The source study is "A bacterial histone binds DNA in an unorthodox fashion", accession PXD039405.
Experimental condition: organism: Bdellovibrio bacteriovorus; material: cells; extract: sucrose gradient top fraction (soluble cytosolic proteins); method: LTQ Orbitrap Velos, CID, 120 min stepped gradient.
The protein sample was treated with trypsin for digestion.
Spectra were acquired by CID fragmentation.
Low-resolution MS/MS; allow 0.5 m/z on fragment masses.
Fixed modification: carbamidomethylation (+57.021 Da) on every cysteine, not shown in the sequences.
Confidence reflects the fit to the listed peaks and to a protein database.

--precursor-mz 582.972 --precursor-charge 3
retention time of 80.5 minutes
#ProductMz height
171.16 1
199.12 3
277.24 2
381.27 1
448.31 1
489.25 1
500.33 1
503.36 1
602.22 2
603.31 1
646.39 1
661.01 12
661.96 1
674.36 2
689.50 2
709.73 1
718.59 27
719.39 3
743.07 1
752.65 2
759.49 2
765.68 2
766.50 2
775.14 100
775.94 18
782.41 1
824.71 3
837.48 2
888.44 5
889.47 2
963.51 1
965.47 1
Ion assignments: y14++ 775.14; y13++ 718.59; y12++ 661.01; b2+ 199.12; y15++ 824.71
Potential peptides:
#1 VVIDGNDTGEFTPVRK: probable, 90%
Elemental formula: C76H123N21O26
Calculated mass: 1745.8948 Da
Intensity explained: 70%
Bond coverage: 4 of 15
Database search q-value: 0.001
From protein: Protein kinase domain-containing protein (B9G79_03640, A0A1Z3N5I6)
Organism: Bdellovibrio bacteriovorus
Residues whose order the peaks leave open: G5-K16